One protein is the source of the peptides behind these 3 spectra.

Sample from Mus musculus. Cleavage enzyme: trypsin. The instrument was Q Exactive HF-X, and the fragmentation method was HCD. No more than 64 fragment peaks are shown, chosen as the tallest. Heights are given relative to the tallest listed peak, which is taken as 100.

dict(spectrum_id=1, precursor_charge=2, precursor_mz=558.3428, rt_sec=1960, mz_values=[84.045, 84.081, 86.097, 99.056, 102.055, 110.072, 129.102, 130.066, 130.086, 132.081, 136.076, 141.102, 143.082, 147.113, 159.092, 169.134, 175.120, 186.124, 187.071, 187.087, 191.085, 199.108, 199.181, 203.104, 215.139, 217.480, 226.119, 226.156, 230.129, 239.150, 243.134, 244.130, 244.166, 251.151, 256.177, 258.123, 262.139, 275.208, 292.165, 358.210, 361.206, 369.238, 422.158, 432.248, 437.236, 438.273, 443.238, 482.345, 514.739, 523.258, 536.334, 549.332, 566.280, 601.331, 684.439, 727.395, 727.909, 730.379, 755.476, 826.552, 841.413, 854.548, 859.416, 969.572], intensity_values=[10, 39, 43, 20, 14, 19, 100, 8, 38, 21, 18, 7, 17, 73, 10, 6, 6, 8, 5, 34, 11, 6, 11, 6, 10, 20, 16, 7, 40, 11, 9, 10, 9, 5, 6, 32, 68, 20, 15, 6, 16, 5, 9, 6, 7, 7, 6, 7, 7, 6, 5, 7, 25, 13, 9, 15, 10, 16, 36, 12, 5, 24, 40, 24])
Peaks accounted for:
mz,ion
147.113,y1+ +K
262.139,y2+ +D
361.206,y3+ +V
432.248,y4+ +A
256.177,b2+ +VR
482.345,b4+ +II
684.439,b6+ +TT
755.476,b7+ +A
854.548,b8+ +V
969.572,b9+ +D
129.102,y1-H2O+
130.086,y1-NH3+
244.130,y2-H2O+
239.150,b2-NH3+
369.238,b7-H2O++
826.552,a8+
549.332,p-H2O++
84.081,imm K-NH3
86.097,imm L/I
Best match: VRIITTAVDK
Probability correct: 99%

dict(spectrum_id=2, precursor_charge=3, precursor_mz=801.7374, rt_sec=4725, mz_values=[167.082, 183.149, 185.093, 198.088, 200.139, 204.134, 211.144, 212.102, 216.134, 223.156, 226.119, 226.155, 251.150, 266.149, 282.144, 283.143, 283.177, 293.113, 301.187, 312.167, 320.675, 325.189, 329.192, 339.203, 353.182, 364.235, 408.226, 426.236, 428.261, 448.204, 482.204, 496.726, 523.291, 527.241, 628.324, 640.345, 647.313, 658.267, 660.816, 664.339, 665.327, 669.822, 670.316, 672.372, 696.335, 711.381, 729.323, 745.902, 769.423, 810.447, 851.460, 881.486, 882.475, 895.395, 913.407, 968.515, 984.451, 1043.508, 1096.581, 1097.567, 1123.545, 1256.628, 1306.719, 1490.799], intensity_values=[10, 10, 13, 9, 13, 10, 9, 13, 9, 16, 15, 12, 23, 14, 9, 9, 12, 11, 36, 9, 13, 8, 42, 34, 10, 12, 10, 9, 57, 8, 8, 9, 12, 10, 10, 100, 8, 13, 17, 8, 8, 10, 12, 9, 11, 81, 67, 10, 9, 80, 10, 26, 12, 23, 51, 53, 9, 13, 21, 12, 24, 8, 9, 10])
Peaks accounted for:
mz,ion
329.192,y3+ +PGR
428.261,y4+ +V
640.345,y6+ +PD
320.675,y6++
711.381,y7+ +A
810.447,y8+ +V
881.486,y9+ +A
968.515,y10+ +S
1096.581,y11+ +Q
1306.719,y13+ +PL
1490.799,y15+ +PS
745.902,y15++
185.093,b2+ +(ac)-AA
282.144,b3+ +P
913.407,b10+
312.167,y3-NH3+
851.460,y18-H2O++
167.082,b2-H2O+
895.395,b10-H2O+
183.149,int. PL-CO
211.144,int. PL
266.149,int. APP
339.203,int. PLQ
353.182,int. PPAS
426.236,int. SPLQ
523.291,int. PSPLQ
Best match: (ac)-AAPPASM(ox)SAAPSPLQSAVAPDVPGR
Probability correct: 99%

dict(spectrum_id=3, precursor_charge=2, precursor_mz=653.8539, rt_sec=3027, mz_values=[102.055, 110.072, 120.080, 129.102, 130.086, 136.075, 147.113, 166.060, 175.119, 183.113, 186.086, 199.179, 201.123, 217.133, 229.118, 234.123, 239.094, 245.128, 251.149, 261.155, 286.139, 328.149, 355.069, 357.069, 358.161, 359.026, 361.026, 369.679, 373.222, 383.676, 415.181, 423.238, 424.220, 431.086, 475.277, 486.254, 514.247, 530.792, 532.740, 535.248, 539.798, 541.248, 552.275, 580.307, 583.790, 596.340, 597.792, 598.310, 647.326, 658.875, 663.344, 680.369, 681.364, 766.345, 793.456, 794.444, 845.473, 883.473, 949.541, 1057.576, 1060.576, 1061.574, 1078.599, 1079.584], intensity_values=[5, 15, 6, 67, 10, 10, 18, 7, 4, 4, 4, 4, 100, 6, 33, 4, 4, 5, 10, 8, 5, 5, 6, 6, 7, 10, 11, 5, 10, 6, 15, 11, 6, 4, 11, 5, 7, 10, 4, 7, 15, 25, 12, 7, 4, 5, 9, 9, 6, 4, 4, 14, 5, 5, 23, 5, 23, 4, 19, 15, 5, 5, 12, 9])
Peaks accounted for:
mz,ion
147.113,y1+ +K
261.155,y2+ +N
424.220,y3+ +Y
552.275,y4+ +Q
680.369,y5+ +K
793.456,y6+ +I
949.541,y8+ +GV
475.277,y8++
1078.599,y9+ +E
539.798,y9++
596.340,y10++ +I
229.118,b2+ +DI
358.161,b3+ +E
415.181,b4+ +G
514.247,b5+ +V
129.102,y1-H2O+
130.086,y1-NH3+
535.248,y4-NH3+
663.344,y5-NH3+
1060.576,y9-H2O+
530.792,y9-H2O++
201.123,a2+
486.254,a5+
286.139,int. EGV
102.055,imm E
136.075,imm Y
1061.574,y9-H2O+ isotope
Best match: DIEGVIKQYNK
Probability correct: 99%

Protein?
Uridine-cytidine kinase-like 1 (Uckl1, Q91YL3).

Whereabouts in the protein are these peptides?
AAPPASMSAAPSPLQSAVAPDVPGR (2-26), DIEGVIKQYNK (248-258), VRIITTAVDK (501-510).

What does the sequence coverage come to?
Out of 548 residues, 46; that is 8%.